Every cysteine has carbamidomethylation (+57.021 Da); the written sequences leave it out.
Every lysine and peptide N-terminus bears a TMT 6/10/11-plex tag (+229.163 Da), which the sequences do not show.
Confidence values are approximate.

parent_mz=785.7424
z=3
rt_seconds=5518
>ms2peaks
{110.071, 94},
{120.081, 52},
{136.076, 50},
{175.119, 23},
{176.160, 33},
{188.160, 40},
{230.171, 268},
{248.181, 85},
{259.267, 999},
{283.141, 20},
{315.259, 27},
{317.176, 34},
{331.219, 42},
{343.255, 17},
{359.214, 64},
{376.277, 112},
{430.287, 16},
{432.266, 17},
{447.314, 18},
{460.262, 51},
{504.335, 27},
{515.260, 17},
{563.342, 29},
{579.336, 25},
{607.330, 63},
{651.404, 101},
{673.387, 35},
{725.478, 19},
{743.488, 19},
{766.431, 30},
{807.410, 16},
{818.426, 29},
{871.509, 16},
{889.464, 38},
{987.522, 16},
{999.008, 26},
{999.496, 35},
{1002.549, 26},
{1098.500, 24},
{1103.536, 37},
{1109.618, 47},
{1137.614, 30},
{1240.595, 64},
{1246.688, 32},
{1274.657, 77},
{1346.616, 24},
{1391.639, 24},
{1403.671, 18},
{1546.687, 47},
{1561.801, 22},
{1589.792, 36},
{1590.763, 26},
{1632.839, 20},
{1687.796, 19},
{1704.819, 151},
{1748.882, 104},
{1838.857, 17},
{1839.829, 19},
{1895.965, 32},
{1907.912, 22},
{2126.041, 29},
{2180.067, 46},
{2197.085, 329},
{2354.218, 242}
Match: ETFPNALLHWEDFGAK with a sodium ion in place of a proton (+21.982 Da); the site is not settled - 0.90
Protein's organism: Bacillus subtilis | Measured neutral mass: 2354.205 Da
Fragment assignments: y1 = 376.277 | y2 = 447.314 | y3 = 504.335 | y4 = 651.404 | y5 = 766.431 | y7 = 1103.536 | y8 = 1240.595 | y13 = 1748.882 | y14 = 1895.965 | y15^2+ = 999.008 | b1 = 359.214 | b2 = 460.262 | b3 = 607.330 | b5 = 818.426 | b6 = 889.464 | b7 = 1002.549 | b11 = 1589.792 | b12 = 1704.819 | y2-NH3 = 430.287 | b12-NH3 = 1687.796 | a1 = 331.219 | a2 = 432.266 | a3 = 579.336 | a11 = 1561.801 | PNA internal = 283.141 | Imm-H = 110.071 | Imm-F = 120.081 | tag ion = 230.171

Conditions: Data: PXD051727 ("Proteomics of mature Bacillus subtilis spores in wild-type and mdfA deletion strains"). Species of origin: Bacillus subtilis PY79. Digestion protease: trypsin. Mass spectrometer: Orbitrap Fusion.